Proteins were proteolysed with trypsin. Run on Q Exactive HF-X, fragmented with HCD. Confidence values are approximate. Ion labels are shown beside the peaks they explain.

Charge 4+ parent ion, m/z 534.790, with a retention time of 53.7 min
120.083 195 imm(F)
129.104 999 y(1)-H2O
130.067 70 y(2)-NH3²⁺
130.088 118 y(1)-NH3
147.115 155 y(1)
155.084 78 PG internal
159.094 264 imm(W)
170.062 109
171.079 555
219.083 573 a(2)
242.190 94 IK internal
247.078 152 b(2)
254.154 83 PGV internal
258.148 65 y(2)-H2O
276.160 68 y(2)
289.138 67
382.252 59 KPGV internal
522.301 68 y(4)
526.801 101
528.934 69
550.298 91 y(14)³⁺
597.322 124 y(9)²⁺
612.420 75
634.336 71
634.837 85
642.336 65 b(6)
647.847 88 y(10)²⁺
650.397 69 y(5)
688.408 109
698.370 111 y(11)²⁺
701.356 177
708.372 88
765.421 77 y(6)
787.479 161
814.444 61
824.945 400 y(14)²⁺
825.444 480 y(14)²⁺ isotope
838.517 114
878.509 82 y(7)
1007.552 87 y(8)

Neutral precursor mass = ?
That works out to 2135.131 Da: (m/z − 1.00728) × 4.

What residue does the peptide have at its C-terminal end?
Residue: lysine (K).

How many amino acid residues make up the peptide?
18 residues in total.

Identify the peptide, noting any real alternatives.
DMIKPGVTTWEIDKFVEK [0.99]
Probable co-eluting peptide: KDTLNEIVQNLSVK [z=3] - 688.41 (y(6)), 701.36 (b(6)), 787.48 (y(7)), 814.44 (b(7))